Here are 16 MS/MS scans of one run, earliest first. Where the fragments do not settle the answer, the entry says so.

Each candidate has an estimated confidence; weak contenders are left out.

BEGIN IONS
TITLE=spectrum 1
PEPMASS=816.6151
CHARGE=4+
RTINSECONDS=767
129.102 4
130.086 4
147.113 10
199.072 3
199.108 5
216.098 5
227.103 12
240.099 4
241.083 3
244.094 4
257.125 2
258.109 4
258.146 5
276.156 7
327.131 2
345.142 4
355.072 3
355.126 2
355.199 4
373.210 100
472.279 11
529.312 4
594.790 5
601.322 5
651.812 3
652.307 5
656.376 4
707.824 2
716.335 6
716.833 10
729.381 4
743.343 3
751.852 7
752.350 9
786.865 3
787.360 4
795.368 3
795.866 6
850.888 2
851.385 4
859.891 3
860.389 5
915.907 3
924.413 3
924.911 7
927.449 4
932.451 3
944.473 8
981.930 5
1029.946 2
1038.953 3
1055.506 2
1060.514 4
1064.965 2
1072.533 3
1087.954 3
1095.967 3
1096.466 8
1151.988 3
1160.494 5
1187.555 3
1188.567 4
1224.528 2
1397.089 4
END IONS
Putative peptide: RKELEM(ox)EQQNEASEEN(deam)NDQQSQEVPEK
Estimated probability: 80%
Runners-up: RKELEM(ox)EQQNEASEENN(deam)DQQSQEVPEK, probability 10%
Identified fragments (first sequence): 129.102 = y1-H2O+; 130.086 = y1-NH3+; 147.113 = y1+; 199.108 = int(PE-CO); 216.098 = int(QS); 227.103 = int(PE); 240.099 = int(EQ-H2O); 244.094 = int(NE); 257.125 = int(QQ); 258.109 = int(EQ); 258.146 = y2-H2O+; 276.156 = y2+; 327.131 = int(SQE-H2O); 345.142 = int(SQE); 355.199 = y3-H2O+; 373.210 = y3+; 472.279 = y4+; 594.790 = b9++; 601.322 = y5+; 651.812 = b10++; 656.376 = b5+; 707.824 = b11-NH3++; 716.335 = b11++; 716.833 = b11++ M+1; 729.381 = y6+; 743.343 = b12-NH3++; 751.852 = b12++; 752.350 = b12++ M+1; 795.368 = b13++; 850.888 = b14-H2O++; 851.385 = b14-NH3++; 859.891 = b14++; 860.389 = b14++ M+1; 915.907 = b15-NH3++; 924.413 = b15++; 927.449 = y8-NH3+; 932.451 = b7+; 944.473 = y8+; 981.930 = b16++; 1029.946 = b17-H2O++; 1038.953 = b17++; 1055.506 = y9-NH3+; 1060.514 = b8+; 1072.533 = y9+; 1087.954 = b18-NH3++; 1096.466 = b18++; 1151.988 = b19-NH3++; 1160.494 = b19++; 1187.555 = y10+; 1188.567 = b9+; 1224.528 = b20++

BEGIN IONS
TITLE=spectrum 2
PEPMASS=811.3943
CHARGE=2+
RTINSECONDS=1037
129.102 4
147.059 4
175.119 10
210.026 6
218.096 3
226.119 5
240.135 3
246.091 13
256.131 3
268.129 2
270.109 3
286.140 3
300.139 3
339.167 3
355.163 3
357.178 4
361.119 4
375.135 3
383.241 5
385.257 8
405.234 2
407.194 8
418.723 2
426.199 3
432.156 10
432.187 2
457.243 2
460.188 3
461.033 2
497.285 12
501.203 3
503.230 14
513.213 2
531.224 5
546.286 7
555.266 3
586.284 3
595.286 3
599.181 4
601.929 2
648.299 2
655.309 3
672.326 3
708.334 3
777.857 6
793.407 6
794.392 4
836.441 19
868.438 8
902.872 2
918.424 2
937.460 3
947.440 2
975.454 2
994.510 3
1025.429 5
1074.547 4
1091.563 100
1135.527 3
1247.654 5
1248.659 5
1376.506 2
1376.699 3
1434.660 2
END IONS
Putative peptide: AC(pam)EGVPSAPQNPPQR
Estimated probability: 75%
Identified fragments: 175.119 = y1+; 218.096 = a2+; 226.119 = int(PQ); 246.091 = b2+; 256.131 = int(PSA); 268.129 = int(EGV-H2O); 286.140 = int(EGV); 361.119 = int(C(pam)EG); 375.135 = b3+; 418.723 = y7++; 432.156 = b4+; 460.188 = int(C(pam)EGV); 497.285 = y4+; 503.230 = a5+; 513.213 = b5-H2O+; 531.224 = b5+; 546.286 = y10++; 595.286 = int(PSAPQN); 836.441 = y7+; 994.510 = y9+; 1091.563 = y10+; 1247.654 = y12+; 1248.659 = y12+ M+1; 1376.699 = y13+

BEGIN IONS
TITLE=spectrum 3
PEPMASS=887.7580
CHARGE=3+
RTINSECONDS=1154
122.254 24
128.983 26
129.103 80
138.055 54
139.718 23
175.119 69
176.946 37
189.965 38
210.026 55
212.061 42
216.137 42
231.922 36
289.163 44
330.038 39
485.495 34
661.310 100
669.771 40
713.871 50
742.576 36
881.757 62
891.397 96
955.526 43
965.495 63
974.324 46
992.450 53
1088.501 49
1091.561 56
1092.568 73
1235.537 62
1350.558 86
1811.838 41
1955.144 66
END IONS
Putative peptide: KIKNSPSEAQNLDENTTEGWENR picked at isotope +1
Estimated probability: 90%
Identified fragments: 175.119 = y1+; 289.163 = y2+; 661.310 = y5+; 881.757 = precursor-NH3+++; 891.397 = y7+; 955.526 = b9+; 992.450 = y8+; 1235.537 = y10+; 1350.558 = y11+

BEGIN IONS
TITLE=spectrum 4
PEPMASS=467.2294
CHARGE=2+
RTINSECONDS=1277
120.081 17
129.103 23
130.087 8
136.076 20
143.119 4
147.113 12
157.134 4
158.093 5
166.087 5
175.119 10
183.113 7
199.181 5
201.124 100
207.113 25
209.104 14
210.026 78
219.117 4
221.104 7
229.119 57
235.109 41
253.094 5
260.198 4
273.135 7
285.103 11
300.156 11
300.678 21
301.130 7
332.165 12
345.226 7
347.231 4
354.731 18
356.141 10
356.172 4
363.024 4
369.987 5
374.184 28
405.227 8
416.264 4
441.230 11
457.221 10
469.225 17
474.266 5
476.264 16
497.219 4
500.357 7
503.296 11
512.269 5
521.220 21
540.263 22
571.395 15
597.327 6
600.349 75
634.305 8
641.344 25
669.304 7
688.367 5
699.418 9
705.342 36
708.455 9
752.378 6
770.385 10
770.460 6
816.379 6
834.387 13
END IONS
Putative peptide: VEAIM(ox)HAF
Estimated probability: 99%
Identified fragments: 120.081 = Imm-F; 166.087 = y1+; 201.124 = a2+; 229.119 = b2+; 300.156 = b3+; 332.165 = int(AIM(ox)); 356.141 = int(M(ox)HA); 356.172 = y3-H2O+; 374.184 = y3+; 457.221 = y4-CH4SO+; 469.225 = int(AIM(ox)H); 521.220 = y4+; 634.305 = y5+; 641.344 = y6-CH4SO+; 705.342 = y6+; 770.385 = y7-CH4SO+; 816.379 = y7-H2O+; 834.387 = y7+

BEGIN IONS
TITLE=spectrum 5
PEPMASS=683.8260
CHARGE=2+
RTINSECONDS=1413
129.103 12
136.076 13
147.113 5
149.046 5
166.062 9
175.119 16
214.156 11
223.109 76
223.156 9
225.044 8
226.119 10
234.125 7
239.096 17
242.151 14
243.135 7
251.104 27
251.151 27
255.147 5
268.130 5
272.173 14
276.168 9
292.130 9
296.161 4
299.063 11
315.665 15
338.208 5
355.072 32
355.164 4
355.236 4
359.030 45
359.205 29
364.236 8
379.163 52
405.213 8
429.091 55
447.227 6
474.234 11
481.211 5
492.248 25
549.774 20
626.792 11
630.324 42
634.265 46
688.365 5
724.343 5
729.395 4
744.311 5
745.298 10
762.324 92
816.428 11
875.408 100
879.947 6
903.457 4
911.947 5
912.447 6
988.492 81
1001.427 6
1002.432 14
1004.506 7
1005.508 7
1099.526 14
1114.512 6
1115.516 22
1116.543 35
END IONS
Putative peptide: SYQLLQC(cam)DSPR
Estimated probability: 99%
Identified fragments: 136.076 = Imm-Y; 175.119 = y1+; 214.156 = int(QL-CO); 223.109 = a2+; 242.151 = int(QL); 251.104 = b2+; 255.147 = y2-NH3+; 272.173 = y2+; 292.130 = int(YQ); 355.236 = int(QLL); 359.205 = y3+; 379.163 = b3+; 405.213 = int(YQL); 474.234 = y4+; 492.248 = b4+; 549.774 = y9-H2O++; 634.265 = y5+; 744.311 = y6-H2O+; 745.298 = y6-NH3+; 762.324 = y6+; 875.408 = y7+; 988.492 = y8+; 1099.526 = y9-NH3+; 1116.543 = y9+

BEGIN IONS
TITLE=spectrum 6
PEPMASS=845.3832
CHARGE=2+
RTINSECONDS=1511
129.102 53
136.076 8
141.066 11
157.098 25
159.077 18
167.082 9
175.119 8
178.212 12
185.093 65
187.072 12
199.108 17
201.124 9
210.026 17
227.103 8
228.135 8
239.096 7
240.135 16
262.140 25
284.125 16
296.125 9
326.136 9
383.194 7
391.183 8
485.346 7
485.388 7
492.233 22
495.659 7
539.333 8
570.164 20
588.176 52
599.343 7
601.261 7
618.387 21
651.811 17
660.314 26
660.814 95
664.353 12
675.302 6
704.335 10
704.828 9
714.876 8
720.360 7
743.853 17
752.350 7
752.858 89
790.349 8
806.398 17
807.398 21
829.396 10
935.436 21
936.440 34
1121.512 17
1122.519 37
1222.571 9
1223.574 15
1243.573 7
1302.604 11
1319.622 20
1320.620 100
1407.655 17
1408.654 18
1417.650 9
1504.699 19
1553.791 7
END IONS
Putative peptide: GEPSPTWESNITEKD
Estimated probability: 99%
Identified fragments: 159.077 = a2+; 187.072 = b2+; 262.140 = y2+; 284.125 = b3+; 391.183 = y3+; 492.233 = y4+; 660.314 = y11++; 743.853 = y13-NH3++; 752.350 = y13++; 806.398 = y7+; 935.436 = y8+; 1121.512 = y9+; 1222.571 = y10+; 1302.604 = y11-NH3+; 1319.622 = y11+

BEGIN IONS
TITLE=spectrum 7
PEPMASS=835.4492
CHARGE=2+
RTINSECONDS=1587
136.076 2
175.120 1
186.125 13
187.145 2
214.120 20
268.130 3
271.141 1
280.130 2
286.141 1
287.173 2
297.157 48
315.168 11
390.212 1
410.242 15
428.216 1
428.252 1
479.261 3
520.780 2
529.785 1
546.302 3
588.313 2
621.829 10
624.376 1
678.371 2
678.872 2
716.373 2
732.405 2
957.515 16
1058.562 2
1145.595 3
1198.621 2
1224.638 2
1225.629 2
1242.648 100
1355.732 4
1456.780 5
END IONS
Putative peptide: NVTIPSTPQSVGVNTR
Estimated probability: 99%
Identified fragments: 175.120 = y1+; 186.125 = a2+; 214.120 = b2+; 268.130 = int(PST-H2O); 271.141 = int(GVN); 286.141 = int(PST); 287.173 = a3+; 297.157 = b3-H2O+; 315.168 = b3+; 390.212 = y3+; 410.242 = b4-H2O+; 428.252 = b4+; 479.261 = y9++; 520.780 = y10-H2O++; 529.785 = y10++; 546.302 = y5+; 621.829 = y12++; 678.371 = y13++; 678.872 = y13++ M+1; 732.405 = y7+; 957.515 = y9+; 1058.562 = y10+; 1145.595 = y11+; 1224.638 = y12-H2O+; 1225.629 = y12-NH3+; 1242.648 = y12+; 1355.732 = y13+; 1456.780 = y14+

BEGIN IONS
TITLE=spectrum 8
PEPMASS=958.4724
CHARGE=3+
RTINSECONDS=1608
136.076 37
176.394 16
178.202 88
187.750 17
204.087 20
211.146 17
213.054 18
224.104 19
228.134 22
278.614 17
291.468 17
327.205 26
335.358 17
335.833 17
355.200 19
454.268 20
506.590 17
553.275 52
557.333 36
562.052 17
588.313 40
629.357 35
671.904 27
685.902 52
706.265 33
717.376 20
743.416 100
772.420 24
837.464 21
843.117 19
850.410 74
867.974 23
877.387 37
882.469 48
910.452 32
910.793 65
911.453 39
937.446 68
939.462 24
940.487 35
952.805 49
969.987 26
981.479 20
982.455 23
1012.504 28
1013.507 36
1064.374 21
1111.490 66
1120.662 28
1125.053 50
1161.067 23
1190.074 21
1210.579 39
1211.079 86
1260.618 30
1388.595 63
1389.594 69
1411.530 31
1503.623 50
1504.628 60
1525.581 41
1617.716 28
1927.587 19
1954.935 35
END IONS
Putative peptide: GSPLVGDRKPLHLDGGYC(pam)SPAEGFSSR
Estimated probability: 40%
Identified fragments: 136.076 = Imm-Y; 224.104 = b3-H2O+; 327.205 = a4+; 355.200 = b4+; 454.268 = b5+; 553.275 = y5+; 629.357 = b12++; 685.902 = b13++; 743.416 = b14++; 850.410 = y8+; 877.387 = y16++; 910.452 = y25+++; 910.793 = y25+++ M+1; 937.446 = y9+; 939.462 = y26+++; 952.805 = precursor-NH3+++; 982.455 = y18++; 1012.504 = b19++; 1111.490 = y10+; 1120.662 = b11+; 1161.067 = b22++; 1210.579 = y22++; 1211.079 = y22++ M+1; 1388.595 = y13+; 1389.594 = y13+ M+1; 1503.623 = y14+; 1504.628 = y14+ M+1

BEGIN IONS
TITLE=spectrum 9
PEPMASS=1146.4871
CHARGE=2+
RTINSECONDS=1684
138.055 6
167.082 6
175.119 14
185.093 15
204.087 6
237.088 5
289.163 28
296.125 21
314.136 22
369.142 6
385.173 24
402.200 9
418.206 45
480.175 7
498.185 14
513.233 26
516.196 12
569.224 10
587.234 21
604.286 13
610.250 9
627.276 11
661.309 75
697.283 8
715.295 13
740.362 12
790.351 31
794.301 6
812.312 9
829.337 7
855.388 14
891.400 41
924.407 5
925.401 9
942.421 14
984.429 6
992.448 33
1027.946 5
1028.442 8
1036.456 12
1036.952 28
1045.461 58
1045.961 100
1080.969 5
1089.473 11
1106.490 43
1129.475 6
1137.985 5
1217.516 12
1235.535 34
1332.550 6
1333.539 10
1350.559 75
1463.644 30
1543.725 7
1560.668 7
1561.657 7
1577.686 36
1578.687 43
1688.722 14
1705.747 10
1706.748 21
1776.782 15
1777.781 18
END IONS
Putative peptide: N(deam)SPSEAQNLDENTTEGWENR
Estimated probability: 99%
Identified fragments: 167.082 = int(SP-H2O); 175.119 = y1+; 185.093 = int(SP); 289.163 = y2+; 296.125 = int(PSE-H2O); 314.136 = int(PSE); 369.142 = b4-H2O+; 385.173 = int(PSEA); 418.206 = y3+; 498.185 = b5-H2O+; 513.233 = int(PSEAQ); 516.196 = b5+; 569.224 = b6-H2O+; 587.234 = b6+; 604.286 = y4+; 627.276 = int(PSEAQN); 661.309 = y5+; 697.283 = b7-H2O+; 715.295 = b7+; 790.351 = y6+; 812.312 = b8-NH3+; 829.337 = b8+; 891.400 = y7+; 924.407 = b9-H2O+; 925.401 = b9-NH3+; 942.421 = b9+; 992.448 = y8+; 1036.456 = y18-H2O++; 1036.952 = y18-NH3++; 1045.461 = y18++; 1045.961 = y18++ M+1; 1089.473 = y9-NH3+; 1106.490 = y9+; 1137.985 = precursor-NH3++; 1217.516 = y10-H2O+; 1235.535 = y10+; 1332.550 = y11-H2O+; 1333.539 = y11-NH3+; 1350.559 = y11+; 1463.644 = y12+; 1560.668 = y13-NH3+; 1577.686 = y13+; 1578.687 = y13+ M+1; 1688.722 = y14-NH3+; 1705.747 = y14+; 1776.782 = y15+; 1777.781 = y15+ M+1

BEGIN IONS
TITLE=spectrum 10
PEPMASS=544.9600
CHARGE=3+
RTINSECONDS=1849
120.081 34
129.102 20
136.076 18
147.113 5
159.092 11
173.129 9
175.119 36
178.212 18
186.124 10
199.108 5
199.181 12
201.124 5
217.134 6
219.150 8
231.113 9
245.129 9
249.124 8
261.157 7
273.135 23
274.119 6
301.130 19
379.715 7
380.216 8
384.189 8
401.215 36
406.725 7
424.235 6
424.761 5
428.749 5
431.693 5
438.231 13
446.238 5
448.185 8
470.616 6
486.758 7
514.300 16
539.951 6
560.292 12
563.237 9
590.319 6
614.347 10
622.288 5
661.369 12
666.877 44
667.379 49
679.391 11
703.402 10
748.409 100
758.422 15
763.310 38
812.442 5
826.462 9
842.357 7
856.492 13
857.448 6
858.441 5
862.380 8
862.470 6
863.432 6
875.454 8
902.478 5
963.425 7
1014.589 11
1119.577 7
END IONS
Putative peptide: HYIR(me)FGSPFIPER
Estimated probability: 85%
Identified fragments: 120.081 = Imm-F; 136.076 = Imm-Y; 175.119 = y1+; 217.134 = int(PF-CO); 245.129 = int(PF); 273.135 = a2+; 301.130 = b2+; 379.715 = y6++; 384.189 = y3-NH3+; 401.215 = y3+; 438.231 = b7++; 486.758 = b8++; 514.300 = y4+; 560.292 = b9++; 661.369 = y5+; 666.877 = y11++; 667.379 = y11++ M+1; 748.409 = y12++; 758.422 = y6+; 857.448 = b7-H2O+; 875.454 = b7+; 902.478 = y8+; 1119.577 = b9+

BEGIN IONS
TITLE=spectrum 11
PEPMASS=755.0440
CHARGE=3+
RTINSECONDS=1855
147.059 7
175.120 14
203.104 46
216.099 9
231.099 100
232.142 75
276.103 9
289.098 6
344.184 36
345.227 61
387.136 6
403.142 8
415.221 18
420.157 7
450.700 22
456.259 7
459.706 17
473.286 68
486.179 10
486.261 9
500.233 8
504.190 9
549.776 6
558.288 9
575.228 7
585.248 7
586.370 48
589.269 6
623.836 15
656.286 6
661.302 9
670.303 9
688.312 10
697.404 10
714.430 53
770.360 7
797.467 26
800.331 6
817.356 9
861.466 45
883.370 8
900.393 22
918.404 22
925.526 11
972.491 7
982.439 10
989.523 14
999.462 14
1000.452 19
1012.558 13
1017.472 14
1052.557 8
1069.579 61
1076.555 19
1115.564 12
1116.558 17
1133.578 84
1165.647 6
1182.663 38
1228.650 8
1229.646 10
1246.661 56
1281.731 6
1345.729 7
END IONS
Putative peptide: TELAC(pam)NNTVIGSQM(ox)QLQLGR
Estimated probability: 75%
Identified fragments: 175.120 = y1+; 203.104 = a2+; 216.099 = int(NT); 231.099 = b2+; 232.142 = y2+; 276.103 = int(QM(ox)); 289.098 = int(C(pam)N); 344.184 = b3+; 345.227 = y3+; 403.142 = int(C(pam)NN); 415.221 = b4+; 420.157 = int(GSQM(ox)); 456.259 = y4-NH3+; 473.286 = y4+; 504.190 = int(C(pam)NNT); 558.288 = y10-H2O++; 586.370 = y5+; 589.269 = b5+; 623.836 = y11++; 697.404 = y6-NH3+; 714.430 = y6+; 797.467 = y7-CH4SO+; 800.331 = b7-NH3+; 817.356 = b7+; 861.466 = y7+; 900.393 = b8-H2O+; 918.404 = b8+; 925.526 = y8-CH4SO+; 972.491 = y8-NH3+; 989.523 = y8+; 999.462 = b9-H2O+; 1000.452 = b9-NH3+; 1012.558 = y9-CH4SO+; 1017.472 = b9+; 1069.579 = y10-CH4SO+; 1076.555 = y9+; 1115.564 = y10-H2O+; 1116.558 = y10-NH3+; 1133.578 = y10+; 1182.663 = y11-CH4SO+; 1228.650 = y11-H2O+; 1229.646 = y11-NH3+; 1246.661 = y11+; 1281.731 = y12-CH4SO+; 1345.729 = y12+

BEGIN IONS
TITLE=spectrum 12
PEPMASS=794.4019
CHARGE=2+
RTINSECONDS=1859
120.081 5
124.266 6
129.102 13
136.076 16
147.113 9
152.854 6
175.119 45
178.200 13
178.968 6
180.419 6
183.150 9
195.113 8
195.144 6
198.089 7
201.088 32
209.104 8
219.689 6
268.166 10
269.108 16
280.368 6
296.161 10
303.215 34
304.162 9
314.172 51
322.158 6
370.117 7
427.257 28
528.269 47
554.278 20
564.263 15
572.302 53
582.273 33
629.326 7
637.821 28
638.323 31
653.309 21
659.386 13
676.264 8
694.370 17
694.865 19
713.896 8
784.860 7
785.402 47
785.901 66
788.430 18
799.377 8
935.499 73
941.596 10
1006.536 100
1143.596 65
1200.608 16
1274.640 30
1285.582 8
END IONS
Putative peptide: EAIMHAFENLEKR
Estimated probability: 99%
Identified fragments: 120.081 = Imm-F; 175.119 = y1+; 201.088 = b2+; 209.104 = int(HA); 269.108 = int(MH); 296.161 = b3-H2O+; 303.215 = y2+; 314.172 = b3+; 554.278 = a5+; 564.263 = b5-H2O+; 572.302 = y9++; 582.273 = b5+; 637.821 = y10++; 638.323 = y10++ M+1; 653.309 = b6+; 659.386 = y5+; 694.370 = y11++; 785.402 = precursor-H2O++; 785.901 = precursor-H2O++ M+1; 788.430 = y6+; 935.499 = y7+; 1006.536 = y8+; 1143.596 = y9+; 1274.640 = y10+

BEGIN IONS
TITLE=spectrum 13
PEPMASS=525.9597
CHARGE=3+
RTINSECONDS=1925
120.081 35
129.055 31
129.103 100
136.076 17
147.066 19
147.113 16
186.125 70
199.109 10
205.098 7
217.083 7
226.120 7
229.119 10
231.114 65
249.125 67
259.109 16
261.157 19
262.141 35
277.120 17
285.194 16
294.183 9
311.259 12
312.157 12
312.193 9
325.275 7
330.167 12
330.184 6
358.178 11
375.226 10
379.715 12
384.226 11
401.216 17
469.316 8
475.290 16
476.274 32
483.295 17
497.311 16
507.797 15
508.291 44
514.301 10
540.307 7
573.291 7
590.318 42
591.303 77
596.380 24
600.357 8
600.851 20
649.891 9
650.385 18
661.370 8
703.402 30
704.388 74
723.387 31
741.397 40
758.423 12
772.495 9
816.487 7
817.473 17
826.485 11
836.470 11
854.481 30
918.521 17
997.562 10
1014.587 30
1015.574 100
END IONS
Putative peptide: EFVGKPTILDTIN(deam)K
Estimated probability: 98%
Identified fragments: 120.081 = Imm-F; 129.103 = y1-H2O+; 147.113 = y1+; 186.125 = int(GK); 199.109 = int(PT); 217.083 = int(DT); 229.119 = int(LD); 249.125 = a2+; 259.109 = b2-H2O+; 262.141 = y2+; 277.120 = b2+; 285.194 = int(VGK); 294.183 = int(PTI-H2O); 312.157 = int(LDT-H2O); 312.193 = int(PTI); 330.167 = int(LDT); 358.178 = b3-H2O+; 375.226 = y3+; 384.226 = int(GKPT); 476.274 = y4+; 508.291 = y9++; 540.307 = int(PTILD); 573.291 = y5-H2O+; 591.303 = y5+; 600.851 = y11++; 650.385 = y12++; 704.388 = y6+; 741.397 = b7-H2O+; 817.473 = y7+; 854.481 = b8-H2O+; 918.521 = y8+; 997.562 = y9-H2O+; 1015.574 = y9+

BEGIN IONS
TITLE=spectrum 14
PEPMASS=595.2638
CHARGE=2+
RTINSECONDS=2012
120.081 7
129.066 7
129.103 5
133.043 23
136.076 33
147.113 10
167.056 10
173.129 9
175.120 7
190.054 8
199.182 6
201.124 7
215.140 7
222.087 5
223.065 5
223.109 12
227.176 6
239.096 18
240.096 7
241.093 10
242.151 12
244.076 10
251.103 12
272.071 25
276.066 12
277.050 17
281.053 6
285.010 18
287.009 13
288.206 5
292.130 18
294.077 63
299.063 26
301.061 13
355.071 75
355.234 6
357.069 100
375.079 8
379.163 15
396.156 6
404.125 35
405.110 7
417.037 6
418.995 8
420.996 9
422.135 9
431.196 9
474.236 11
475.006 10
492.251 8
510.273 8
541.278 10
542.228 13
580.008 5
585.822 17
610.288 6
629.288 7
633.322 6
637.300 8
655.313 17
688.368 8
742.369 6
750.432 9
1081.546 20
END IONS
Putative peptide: YSYQLLQC(cam)D
Estimated probability: 99%
Identified fragments: 133.043 = Imm-C(cam); 136.076 = Imm-Y; 223.109 = a2+; 251.103 = b2+; 276.066 = y2-H2O+; 294.077 = y2+; 355.234 = int(QLL); 379.163 = int(SYQ); 396.156 = b3-H2O+; 404.125 = y3-H2O+; 405.110 = y3-NH3+; 422.135 = y3+; 492.251 = int(SYQL); 542.228 = b4+; 637.300 = b5-H2O+; 655.313 = b5+

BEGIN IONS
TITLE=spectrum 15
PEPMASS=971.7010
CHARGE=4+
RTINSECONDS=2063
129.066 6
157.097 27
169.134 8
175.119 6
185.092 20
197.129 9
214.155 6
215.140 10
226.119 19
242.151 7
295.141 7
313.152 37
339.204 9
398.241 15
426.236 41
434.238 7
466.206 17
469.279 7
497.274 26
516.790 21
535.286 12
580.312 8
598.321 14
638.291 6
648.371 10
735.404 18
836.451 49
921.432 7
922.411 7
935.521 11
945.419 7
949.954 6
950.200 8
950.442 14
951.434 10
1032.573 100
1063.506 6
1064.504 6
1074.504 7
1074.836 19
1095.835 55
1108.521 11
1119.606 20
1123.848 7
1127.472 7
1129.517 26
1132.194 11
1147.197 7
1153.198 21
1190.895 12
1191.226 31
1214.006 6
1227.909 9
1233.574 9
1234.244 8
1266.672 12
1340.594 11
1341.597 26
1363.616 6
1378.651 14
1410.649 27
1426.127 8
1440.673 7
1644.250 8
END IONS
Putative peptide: SPQLATPGSSHP(ox)GEEEC(cam)RNGYSLM(ox)FSPVTSLTTASR
Estimated probability: 15%
Runners-up: SPQLATP(ox)GSSHPGEEEC(cam)RNGYSLM(ox)FSPVTSLTTASR, probability 10%; SPQLATP(ox)GSSHP(ox)GEEEC(cam)RNGYSLMFSPVTSLTTASR, probability 5%
Identified fragments (first sequence): 157.097 = a2+; 169.134 = int(PV-CO); 175.119 = y1+; 185.092 = b2+; 197.129 = int(PV); 214.155 = int(QL-CO); 215.140 = int(LT); 226.119 = int(PQ); 242.151 = int(QL); 295.141 = b3-H2O+; 313.152 = b3+; 339.204 = int(PQL); 398.241 = a4+; 426.236 = b4+; 434.238 = y4+; 466.206 = int(PGSSH); 469.279 = a5+; 497.274 = b5+; 516.790 = y10++; 535.286 = y5+; 580.312 = b6-H2O+; 598.321 = b6+; 648.371 = y6+; 735.404 = y7+; 836.451 = y8+; 922.411 = b25+++; 935.521 = y9+; 949.954 = y35++++; 950.200 = y35++++ M+1; 1032.573 = y10+; 1119.606 = y11+; 1127.472 = b21-NH3++; 1191.226 = y33+++; 1266.672 = y12+

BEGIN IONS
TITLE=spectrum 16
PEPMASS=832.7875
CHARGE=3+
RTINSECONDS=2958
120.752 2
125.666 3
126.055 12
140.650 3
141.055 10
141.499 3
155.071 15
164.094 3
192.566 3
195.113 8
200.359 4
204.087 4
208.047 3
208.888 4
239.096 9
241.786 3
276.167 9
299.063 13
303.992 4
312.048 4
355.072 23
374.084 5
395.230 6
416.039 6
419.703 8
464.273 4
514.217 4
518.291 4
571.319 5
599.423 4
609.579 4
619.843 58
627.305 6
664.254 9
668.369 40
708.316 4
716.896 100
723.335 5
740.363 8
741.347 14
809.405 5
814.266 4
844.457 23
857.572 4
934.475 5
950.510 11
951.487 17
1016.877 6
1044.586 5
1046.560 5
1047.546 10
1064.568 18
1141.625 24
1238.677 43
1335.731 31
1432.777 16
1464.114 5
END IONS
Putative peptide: NPN(deam)ATELPLLPPPPSLPTIGAETR
Estimated probability: 60%
Runners-up: N(deam)PNATELPLLPPPPSLPTIGAETR, probability 20%
Identified fragments (first sequence): 195.113 = int(PP); 276.167 = y2+; 395.230 = int(PPSL); 514.217 = int(PN(deam)ATE); 571.319 = y11++; 619.843 = y12++; 627.305 = int(PN(deam)ATEL); 668.369 = y13++; 716.896 = y14++; 723.335 = b7-H2O+; 741.347 = b7+; 844.457 = y8+; 951.487 = b9+; 1046.560 = b10-H2O+; 1047.546 = b10-NH3+; 1064.568 = b10+; 1141.625 = y11+; 1238.677 = y12+; 1335.731 = y13+; 1432.777 = y14+

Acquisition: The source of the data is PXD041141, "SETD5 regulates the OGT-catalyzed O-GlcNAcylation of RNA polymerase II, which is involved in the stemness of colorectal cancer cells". The biological material was derived from Homo sapiens. Sample conditions: strain: HEK293T; material: cells, anti-FLAG immunoprecipitate (SETD5 gel band); genotype: Flag-SETD5 and OGT overexpression; treatment: Thiamet-G (OGA inhibitor); extract: anti-FLAG immunoprecipitation, in-gel tryptic digest. The sample was digested using trypsin. The fragmentation method was HCD, and the measurements were made on Orbitrap Fusion Lumos.